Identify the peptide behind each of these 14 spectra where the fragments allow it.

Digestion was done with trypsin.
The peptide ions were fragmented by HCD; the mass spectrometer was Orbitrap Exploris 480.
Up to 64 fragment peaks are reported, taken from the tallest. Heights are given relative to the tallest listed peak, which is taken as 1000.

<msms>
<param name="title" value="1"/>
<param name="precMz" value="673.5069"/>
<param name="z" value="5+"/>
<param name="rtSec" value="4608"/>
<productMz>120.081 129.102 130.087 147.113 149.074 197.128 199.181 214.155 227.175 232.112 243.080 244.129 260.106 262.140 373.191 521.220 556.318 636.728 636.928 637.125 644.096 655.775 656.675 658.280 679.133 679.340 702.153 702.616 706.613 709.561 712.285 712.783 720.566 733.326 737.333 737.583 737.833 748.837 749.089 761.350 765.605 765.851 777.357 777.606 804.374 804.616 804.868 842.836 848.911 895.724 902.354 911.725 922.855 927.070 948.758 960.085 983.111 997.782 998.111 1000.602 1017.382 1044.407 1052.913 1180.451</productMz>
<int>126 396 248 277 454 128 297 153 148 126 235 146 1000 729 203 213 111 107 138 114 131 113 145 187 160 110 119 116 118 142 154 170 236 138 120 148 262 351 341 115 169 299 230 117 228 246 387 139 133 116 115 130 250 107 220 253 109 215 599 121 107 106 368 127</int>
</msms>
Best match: MQILVERFK[+114.0429]PYC[+57.0215]NFDKYDEDHSGDDK (prob. 0.99)
Modifications: a diglycine remnant of ubiquitin on K9 and carbamidomethylation on C12; Explained intensity: 48%; Precursor neutral mass: 3362.498 Da; Stretches of unproven order: M1-Q2, E6-K9, P10-Y11, N13-F14, D15-K16, E19-D20, S22-D24
Assignments: 260.106 b2, 262.140 y2, 998.111 y23+++ isotope, 129.102 y1-H2O, 1052.913 y17++, 147.113 y1, 960.085 y22+++, 922.855 y15++, 130.087 y1-NH3, 243.080 b2-NH3, 997.782 y23+++, 521.220 y5, 373.191 b3, 658.280 y6, 712.783 y12++ isotope, 712.285 y12++, 244.129 y2-H2O, 842.836 y14++, 1180.451 y10, 120.081 imm. F, 232.112 a2, 902.354 y8, 1017.382 y9, 927.070 y21+++, 1044.407 y17-NH3++

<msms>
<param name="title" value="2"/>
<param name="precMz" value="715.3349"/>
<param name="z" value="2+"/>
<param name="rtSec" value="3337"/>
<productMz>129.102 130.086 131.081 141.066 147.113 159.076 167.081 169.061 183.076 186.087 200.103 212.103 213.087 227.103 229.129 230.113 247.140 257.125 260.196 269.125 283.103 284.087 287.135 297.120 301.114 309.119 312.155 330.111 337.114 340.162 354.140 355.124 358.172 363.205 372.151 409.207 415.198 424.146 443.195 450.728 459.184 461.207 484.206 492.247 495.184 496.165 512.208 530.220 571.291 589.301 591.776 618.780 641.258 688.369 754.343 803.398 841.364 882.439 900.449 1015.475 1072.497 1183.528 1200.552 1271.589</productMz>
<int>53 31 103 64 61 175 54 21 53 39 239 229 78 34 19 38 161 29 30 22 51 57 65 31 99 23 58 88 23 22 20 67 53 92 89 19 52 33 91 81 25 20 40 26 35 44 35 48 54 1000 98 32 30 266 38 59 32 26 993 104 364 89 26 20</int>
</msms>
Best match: ASQAGSETLM[+15.9949]GFSK (prob. 0.85)
Modifications: oxidation on M10; Explained intensity: 20%; Precursor neutral mass: 1428.655 Da; Stretches of unproven order: A1-S2, S6-S13
Assignments: 1072.497 y10, 159.076 b2, 1015.475 y9, 131.081 a2, 363.205 y3-H2O, 287.135 b3, 141.066 b2-H2O, 147.113 y1, 129.102 y1-H2O, 358.172 b4, 130.086 y1-NH3, 257.125 int QAG, 269.125 b3-H2O, 340.162 b4-H2O, 1271.589 y12

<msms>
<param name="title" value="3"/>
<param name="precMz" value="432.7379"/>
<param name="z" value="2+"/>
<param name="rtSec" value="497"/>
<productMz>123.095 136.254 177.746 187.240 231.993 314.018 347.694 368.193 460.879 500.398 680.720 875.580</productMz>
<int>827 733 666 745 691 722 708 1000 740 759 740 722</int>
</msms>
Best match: no peptide assigned
Precursor neutral mass: 863.461 Da

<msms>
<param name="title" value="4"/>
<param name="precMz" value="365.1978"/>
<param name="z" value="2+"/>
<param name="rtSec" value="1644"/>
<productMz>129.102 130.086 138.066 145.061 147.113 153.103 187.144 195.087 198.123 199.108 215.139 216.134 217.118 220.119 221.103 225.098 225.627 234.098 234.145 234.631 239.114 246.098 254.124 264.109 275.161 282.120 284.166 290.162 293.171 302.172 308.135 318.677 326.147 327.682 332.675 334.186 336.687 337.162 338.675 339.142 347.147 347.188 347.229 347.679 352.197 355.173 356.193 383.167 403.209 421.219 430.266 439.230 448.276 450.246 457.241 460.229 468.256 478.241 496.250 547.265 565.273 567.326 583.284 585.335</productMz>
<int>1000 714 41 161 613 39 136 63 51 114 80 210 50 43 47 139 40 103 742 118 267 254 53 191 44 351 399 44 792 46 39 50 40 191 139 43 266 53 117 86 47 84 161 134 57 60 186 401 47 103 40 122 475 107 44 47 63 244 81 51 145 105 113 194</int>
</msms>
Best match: HTSGLSK (prob. 0.65)
Precursor neutral mass: 728.381 Da
Assignments: 129.102 y1-H2O, 234.145 y2, 130.086 y1-NH3, 147.113 y1, 383.167 b4, 239.114 b2, 478.241 b5-H2O, 216.134 y2-H2O, 356.193 parent-H2O++, 347.229 y3, 565.273 b6-H2O, 583.284 b6, 496.250 b5, 468.256 a5, 355.173 a4, 217.118 y2-NH3, 221.103 b2-H2O, 326.147 b3, 308.135 b3-H2O

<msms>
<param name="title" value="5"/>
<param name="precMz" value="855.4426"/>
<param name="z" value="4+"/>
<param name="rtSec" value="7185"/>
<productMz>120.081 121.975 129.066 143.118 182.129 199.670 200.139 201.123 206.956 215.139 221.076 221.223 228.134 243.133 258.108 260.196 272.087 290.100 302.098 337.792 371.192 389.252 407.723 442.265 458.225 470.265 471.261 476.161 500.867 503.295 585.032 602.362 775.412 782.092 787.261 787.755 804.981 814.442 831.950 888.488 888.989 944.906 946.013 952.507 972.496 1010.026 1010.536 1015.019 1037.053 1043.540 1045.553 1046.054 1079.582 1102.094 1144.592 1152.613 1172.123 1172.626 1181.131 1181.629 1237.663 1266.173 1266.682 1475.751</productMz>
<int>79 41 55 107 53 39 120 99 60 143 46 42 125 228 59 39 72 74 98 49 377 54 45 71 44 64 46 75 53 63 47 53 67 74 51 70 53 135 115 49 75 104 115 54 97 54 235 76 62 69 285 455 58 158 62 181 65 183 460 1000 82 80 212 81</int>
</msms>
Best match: LEQVSSDEGIGTLAENLLEALREHPDVNK[+114.0429]K (prob. 0.85); else LEQVSSDEGIGTLAENLLEALREHPDVNKK[+114.0429] (prob. 0.10)
The doubt is over which residue is modified.
Modifications: a diglycine remnant of ubiquitin on K29; Explained intensity: 72%; Precursor neutral mass: 3417.741 Da; Stretches of unproven order: L1-E2, S5-E8, E15-N16, E19-H24, P25-D26, K29-K30
Assignments (best match): 1181.629 y20++ isotope, 1181.131 y20++, 1046.054 y17++ isotope, 371.192 b3, 1045.553 y17++, 243.133 b2, 1266.682 y22++ isotope, 1172.626 y20-NH3++, 1152.613 y19++, 1102.094 y18++, 215.139 a2, 814.442 y6, 228.134 int QV, 200.139 int QV-CO, 831.950 y13++, 302.098 int DEG, 1237.663 y21++, 1266.173 y22++, 888.989 y14++ isotope, 290.100 int SSD, 272.087 int SSD-H2O, 442.265 a4, 787.755 y20+++, 775.412 y12++, 1172.123 y20-H2O++, 470.265 b4, 503.295 y3, 1037.053 y17-NH3++, 258.108 int EQ, 389.252 y2, 1010.026 y16++, 602.362 y4, 888.488 y14++, 407.723 y6++

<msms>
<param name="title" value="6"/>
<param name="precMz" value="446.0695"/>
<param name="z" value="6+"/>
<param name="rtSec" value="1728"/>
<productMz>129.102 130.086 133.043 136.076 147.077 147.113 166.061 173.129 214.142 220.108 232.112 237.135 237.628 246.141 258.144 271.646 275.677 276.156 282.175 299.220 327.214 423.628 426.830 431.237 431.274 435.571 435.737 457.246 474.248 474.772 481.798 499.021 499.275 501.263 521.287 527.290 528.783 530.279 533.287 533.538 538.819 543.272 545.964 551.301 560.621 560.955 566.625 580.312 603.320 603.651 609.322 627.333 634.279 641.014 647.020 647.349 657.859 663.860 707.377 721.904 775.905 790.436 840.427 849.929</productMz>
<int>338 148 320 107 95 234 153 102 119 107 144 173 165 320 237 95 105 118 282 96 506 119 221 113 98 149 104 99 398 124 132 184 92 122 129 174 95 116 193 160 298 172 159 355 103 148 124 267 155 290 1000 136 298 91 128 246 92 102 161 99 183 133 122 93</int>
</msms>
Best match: RVAM[+15.9949]C[+57.0215]VLSSPHGRRQHLAVSHEK (prob. 0.85)
Modifications: oxidation on M4 and carbamidomethylation on C5; Explained intensity: 41%; Precursor neutral mass: 2670.373 Da; Stretches of unproven order: R1-A3, P10-H21
Assignments: 609.322 y16+++, 327.214 b3, 474.248 b4, 551.301 y14+++, 129.102 y1-H2O, 133.043 imm. C(cam), 634.279 b5, 580.312 y15+++, 647.349 y17+++ isotope, 258.144 y2-H2O, 147.113 y1, 237.628 b4++, 130.086 y1-NH3, 647.020 y17+++, 276.156 y2, 299.220 a3

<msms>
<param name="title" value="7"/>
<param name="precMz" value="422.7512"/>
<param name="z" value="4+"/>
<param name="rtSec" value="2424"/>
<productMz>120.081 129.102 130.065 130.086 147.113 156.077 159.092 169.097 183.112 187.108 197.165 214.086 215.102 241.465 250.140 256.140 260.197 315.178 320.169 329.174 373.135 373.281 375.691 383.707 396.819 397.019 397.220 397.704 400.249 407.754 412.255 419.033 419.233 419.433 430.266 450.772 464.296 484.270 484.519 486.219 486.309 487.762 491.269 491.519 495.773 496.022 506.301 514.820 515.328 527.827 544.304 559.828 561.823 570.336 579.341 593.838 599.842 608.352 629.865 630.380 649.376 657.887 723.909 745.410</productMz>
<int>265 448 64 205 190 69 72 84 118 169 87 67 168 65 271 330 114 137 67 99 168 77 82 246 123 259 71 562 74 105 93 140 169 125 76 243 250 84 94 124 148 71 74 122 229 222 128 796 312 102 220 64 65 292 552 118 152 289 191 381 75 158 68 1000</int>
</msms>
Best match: KISTTETLQRLRNK (prob. 0.98)
Modifications: none; Explained intensity: 27%; Precursor neutral mass: 1686.976 Da; Stretches of unproven order: K1-I2, S3-T4, Q9-N13
Assignments: 514.820 y8++, 579.341 y9++, 129.102 y1-H2O, 570.336 y9-H2O++, 464.296 y7++, 130.086 y1-NH3, 629.865 y10++, 147.113 y1, 407.754 y6++, 412.255 b4-H2O, 430.266 b4, 723.909 y12++

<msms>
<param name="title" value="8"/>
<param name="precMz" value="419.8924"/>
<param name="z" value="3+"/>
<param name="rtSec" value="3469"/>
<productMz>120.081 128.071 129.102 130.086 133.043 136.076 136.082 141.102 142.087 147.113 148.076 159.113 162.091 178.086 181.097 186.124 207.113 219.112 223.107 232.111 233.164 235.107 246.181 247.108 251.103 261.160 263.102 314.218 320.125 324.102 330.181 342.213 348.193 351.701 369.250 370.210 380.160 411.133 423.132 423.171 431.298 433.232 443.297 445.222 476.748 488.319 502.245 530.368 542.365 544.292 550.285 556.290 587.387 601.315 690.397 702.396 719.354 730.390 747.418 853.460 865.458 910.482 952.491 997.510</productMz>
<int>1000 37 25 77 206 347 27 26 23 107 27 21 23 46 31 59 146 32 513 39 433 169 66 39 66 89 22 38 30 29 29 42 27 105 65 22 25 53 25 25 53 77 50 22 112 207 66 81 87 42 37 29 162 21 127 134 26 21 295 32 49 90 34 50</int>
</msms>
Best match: LFSYC[+57.0215]VK[+114.0429]VK (prob. 0.99)
Modifications: carbamidomethylation on C5 and a diglycine remnant of ubiquitin on K7; Explained intensity: 72%; Precursor neutral mass: 1256.655 Da; Stretches of unproven order: L1-F2
Assignments: 120.081 imm. F, 223.107 int SY-CO, 233.164 a2, 136.076 imm. Y, 747.418 y5, 488.319 y3, 133.043 imm. C(cam), 235.107 int FS, 587.387 y4, 207.113 int FS-CO, 147.113 y1, 910.482 y6, 261.160 b2, 130.086 y1-NH3, 502.245 int C[+57.0215]VK[+114.0429], 246.181 y2, 251.103 int SY, 411.133 int SYC[+57.0215], 997.510 y7, 342.213 int VK[+114.0429], 314.218 int VK[+114.0429]-CO, 324.102 int YC[+57.0215], 330.181 b3-H2O, 348.193 b3, 129.102 y1-H2O, 423.171 int YC[+57.0215]V, 730.390 y5-NH3, 601.315 int C[+57.0215]VK[+114.0429]V

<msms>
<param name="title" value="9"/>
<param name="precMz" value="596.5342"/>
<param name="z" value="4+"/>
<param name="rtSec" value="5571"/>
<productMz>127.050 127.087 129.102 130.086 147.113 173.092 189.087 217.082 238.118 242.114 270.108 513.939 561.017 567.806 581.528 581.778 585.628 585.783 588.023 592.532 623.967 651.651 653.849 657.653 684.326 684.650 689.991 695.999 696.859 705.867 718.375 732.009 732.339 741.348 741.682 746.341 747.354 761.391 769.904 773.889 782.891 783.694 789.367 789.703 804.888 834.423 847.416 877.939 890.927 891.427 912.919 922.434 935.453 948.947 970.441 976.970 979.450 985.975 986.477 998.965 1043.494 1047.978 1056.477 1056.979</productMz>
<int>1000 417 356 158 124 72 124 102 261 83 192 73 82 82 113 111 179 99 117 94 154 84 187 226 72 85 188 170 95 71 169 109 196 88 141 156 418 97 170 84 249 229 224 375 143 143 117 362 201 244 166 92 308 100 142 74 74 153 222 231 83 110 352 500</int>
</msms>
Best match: no reliable match
Precursor neutral mass: 2382.108 Da

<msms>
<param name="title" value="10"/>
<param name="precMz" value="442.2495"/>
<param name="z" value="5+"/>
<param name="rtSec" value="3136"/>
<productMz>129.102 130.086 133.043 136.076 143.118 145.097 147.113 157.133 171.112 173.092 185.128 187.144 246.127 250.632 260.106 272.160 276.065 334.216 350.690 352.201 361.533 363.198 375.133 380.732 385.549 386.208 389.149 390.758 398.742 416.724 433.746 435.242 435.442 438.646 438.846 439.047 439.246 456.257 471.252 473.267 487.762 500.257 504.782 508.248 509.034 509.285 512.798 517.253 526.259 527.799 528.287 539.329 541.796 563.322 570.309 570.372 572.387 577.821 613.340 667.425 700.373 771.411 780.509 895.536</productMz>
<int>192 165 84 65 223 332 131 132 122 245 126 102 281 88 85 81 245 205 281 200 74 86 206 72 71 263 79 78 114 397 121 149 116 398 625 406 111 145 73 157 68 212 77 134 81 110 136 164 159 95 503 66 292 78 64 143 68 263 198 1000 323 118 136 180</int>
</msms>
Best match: YRQLRDLHTLDSHVRGIK (prob. 0.99)
Modifications: none; Explained intensity: 31%; Precursor neutral mass: 2206.211 Da; Stretches of unproven order: Y1-D6, S12-H13, V14-I17
Assignments: 438.846 parent-NH3^5, 439.047 parent-NH3^5 isotope, 438.646 parent-H2O^5, 416.724 b6++, 541.796 b8++, 129.102 y1-H2O, 130.086 y1-NH3, 473.267 b7++, 456.257 y8++, 512.798 y9++, 147.113 y1, 398.742 y7++, 439.246 parent-NH3^5 2nd isotope, 563.322 y10++, 361.533 b8+++, 471.252 b11+++, 572.387 y5, 136.076 imm. Y

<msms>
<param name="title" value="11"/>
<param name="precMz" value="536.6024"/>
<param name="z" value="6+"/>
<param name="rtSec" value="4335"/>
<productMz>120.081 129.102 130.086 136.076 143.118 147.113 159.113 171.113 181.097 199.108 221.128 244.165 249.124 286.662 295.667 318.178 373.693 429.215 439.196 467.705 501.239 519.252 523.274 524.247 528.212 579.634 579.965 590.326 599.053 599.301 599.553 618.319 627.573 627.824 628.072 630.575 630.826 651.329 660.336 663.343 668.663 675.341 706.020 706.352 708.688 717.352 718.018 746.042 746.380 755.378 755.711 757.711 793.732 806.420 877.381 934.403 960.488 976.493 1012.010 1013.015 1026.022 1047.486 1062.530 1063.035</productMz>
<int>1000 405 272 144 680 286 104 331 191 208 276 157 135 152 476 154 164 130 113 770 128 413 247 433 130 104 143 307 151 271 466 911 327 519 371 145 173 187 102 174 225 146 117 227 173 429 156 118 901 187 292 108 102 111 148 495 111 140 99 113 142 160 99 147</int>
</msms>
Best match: SSRTSVQPTFTASQYRALSVLGC[+57.0215]GHTSSTK (prob. 0.99)
Modifications: carbamidomethylation on C23; Explained intensity: 65%; Precursor neutral mass: 3213.571 Da; Stretches of unproven order: S1-S5, P8-T9, S13-Q14, Y15-V20, T26-T29
Assignments: 120.081 imm. F, 618.319 b6, 746.380 b7, 467.705 y9++, 143.118 int LG-CO, 934.403 y9, 524.247 y10++, 717.352 y7, 519.252 b5, 129.102 y1-H2O, 171.113 int LG, 590.326 a6, 147.113 y1, 221.128 int TF-CO, 130.086 y1-NH3, 523.274 y5, 199.108 int PT, 181.097 int PT-H2O, 651.329 y18+++, 708.688 y20+++, 373.693 b7++, 1047.486 y10, 877.381 y8, 1063.035 y20++ isotope, 136.076 imm. Y, 579.965 y16+++ isotope, 1026.022 b19-H2O++, 976.493 y18++, 249.124 int TF, 501.239 b5-H2O, 439.196 y8++, 757.711 y21+++, 579.634 y16+++, 660.336 y6, 1062.530 y20++, 1012.010 y19++

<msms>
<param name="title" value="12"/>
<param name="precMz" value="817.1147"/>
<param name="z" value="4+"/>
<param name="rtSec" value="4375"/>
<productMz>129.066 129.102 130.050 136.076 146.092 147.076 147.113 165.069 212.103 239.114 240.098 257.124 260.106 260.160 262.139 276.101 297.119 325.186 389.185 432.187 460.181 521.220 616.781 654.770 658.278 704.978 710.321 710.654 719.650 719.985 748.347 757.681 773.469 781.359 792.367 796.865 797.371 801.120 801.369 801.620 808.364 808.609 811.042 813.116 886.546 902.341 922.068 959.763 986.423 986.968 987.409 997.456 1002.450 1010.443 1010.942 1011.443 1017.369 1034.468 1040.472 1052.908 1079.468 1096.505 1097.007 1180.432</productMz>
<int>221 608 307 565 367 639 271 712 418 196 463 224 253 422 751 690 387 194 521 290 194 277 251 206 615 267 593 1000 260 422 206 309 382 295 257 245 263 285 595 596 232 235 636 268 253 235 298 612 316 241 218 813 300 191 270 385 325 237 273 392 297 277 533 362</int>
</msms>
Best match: M[+15.9949]QILVERFKPYC[+57.0215]NFDKYDEDHSGDDK (prob. 0.90)
Modifications: oxidation on M1 and carbamidomethylation on C12; Explained intensity: 41%; Precursor neutral mass: 3264.430 Da; Stretches of unproven order: M1-Q2, V5-K9, P10-D15, E19-D20, S22-D24
Assignments: 997.456 y24+++, 262.139 y2, 276.101 b2, 658.278 y6, 959.763 y23+++, 129.102 y1-H2O, 801.620 parent-CH4SO++++ 2nd isotope, 801.369 parent-CH4SO++++ isotope, 136.076 imm. Y, 389.185 b3, 212.103 b2-CH4SO, 1052.908 y17++, 1180.432 y10, 1017.369 y9, 922.068 y22+++, 801.120 parent-CH4SO++++, 521.220 y5, 147.113 y1, 902.341 y8, 654.770 y11++, 748.347 y24++++, 325.186 b3-CH4SO

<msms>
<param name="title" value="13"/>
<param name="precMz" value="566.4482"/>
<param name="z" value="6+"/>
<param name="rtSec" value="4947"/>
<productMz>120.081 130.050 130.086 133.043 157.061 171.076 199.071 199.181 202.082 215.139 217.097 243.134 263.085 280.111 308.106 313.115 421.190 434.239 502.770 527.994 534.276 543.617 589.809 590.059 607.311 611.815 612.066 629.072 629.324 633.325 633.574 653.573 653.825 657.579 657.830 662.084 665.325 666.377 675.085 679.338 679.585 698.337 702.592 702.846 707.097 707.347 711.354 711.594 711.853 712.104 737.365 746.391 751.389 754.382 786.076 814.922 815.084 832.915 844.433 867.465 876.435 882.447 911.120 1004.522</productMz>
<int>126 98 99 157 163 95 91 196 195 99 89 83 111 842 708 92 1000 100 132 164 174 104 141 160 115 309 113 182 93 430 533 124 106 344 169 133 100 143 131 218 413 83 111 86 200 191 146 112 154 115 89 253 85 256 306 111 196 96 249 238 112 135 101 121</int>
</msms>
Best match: C[+57.0215]FLLESNSSSVRWQAHC[+57.0215]LTLHIYRNSSK (prob. 0.90)
Modifications: carbamidomethylation on C1 and carbamidomethylation on C17; Explained intensity: 45%; Precursor neutral mass: 3392.646 Da; Stretches of unproven order: C1-F2, S6-S8, S10-A15, L18-L20, Y23-K28
Assignments: 421.190 b3, 280.111 a2, 308.106 b2, 786.076 y19+++, 754.382 y6, 746.391 y12++, 867.465 y7, 815.084 y20+++, 202.082 int SN, 534.276 b4, 133.043 a1, 666.377 y11++, 502.770 y8++, 120.081 imm. F, 1004.522 y8, 814.922 y13++, 543.617 y13+++, 911.120 y23+++, 434.239 y7++, 130.086 y1-NH3, 215.139 int LT, 737.365 y6-NH3, 243.134 int LE

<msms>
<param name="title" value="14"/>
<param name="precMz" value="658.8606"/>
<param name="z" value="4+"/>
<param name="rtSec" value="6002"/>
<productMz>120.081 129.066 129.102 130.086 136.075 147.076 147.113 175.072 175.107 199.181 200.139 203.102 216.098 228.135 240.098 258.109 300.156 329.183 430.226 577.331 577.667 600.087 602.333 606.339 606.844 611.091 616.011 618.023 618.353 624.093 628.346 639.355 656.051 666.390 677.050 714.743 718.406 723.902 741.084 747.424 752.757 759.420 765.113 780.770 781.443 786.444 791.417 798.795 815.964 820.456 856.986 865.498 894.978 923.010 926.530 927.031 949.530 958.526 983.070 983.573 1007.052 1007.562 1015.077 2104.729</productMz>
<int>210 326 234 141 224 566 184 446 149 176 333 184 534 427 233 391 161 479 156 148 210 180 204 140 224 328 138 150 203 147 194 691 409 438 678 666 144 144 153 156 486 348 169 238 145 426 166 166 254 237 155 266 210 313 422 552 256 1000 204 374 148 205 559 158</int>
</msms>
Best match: SSTTNLIADVLADTINRRRVAM[+15.9949]AK (prob. 0.99)
Modifications: oxidation on M22; Explained intensity: 68%; Precursor neutral mass: 2631.413 Da; Stretches of unproven order: T14-A23
Assignments: 958.526 y17++, 639.355 y17+++, 677.050 y18+++, 714.743 y19+++, 147.076 a2, 1015.077 y18++, 927.031 y17-CH4SO++ isotope, 216.098 int TN, 752.757 y20+++, 329.183 int TNL, 175.072 b2, 666.390 y11++, 228.135 int NL, 786.444 y21+++, 926.530 y17-CH4SO++, 258.109 b3-H2O, 983.573 y18-CH4SO++ isotope, 759.420 y13++, 200.139 y2-H2O, 923.010 y16++, 865.498 y15++, 949.530 y17-H2O++, 815.964 y14++, 129.102 y1-H2O, 577.667 y15+++ isotope, 983.070 y18-CH4SO++, 203.102 int TT, 147.113 y1, 300.156 int IAD, 856.986 y15-NH3++, 175.107 int TT-CO, 577.331 y15+++, 723.902 y12++, 130.086 y1-NH3